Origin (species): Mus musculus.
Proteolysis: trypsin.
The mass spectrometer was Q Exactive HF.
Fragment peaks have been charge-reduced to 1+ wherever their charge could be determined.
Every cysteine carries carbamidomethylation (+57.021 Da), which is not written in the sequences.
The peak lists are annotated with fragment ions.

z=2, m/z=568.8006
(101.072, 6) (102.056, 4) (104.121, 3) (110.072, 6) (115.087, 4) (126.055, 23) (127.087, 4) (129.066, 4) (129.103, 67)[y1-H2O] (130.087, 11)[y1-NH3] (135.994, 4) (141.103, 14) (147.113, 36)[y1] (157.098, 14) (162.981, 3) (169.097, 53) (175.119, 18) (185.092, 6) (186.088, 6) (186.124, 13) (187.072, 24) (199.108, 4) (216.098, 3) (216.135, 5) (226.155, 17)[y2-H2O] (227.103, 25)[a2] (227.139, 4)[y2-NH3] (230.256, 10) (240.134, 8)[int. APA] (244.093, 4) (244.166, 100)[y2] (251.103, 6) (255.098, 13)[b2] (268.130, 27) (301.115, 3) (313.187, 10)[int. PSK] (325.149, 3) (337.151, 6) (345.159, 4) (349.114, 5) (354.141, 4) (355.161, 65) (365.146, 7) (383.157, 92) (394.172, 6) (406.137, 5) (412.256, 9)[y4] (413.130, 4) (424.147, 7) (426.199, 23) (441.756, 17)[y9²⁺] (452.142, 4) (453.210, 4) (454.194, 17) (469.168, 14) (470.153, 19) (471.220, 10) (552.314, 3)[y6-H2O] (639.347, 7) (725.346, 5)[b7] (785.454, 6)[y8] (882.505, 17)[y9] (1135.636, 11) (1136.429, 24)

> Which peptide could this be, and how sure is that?
[+42.0106]-PDPSKSAPAPK
Est. probability: 99%
Next best: n/a

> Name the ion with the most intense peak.
What appears at m/z 244.166 is y2, namely the last 2 residues (PK), charge 1+.

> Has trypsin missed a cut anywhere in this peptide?
1 skipped, after K5.

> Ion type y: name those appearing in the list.
y1, y2, y4, y8 and y9.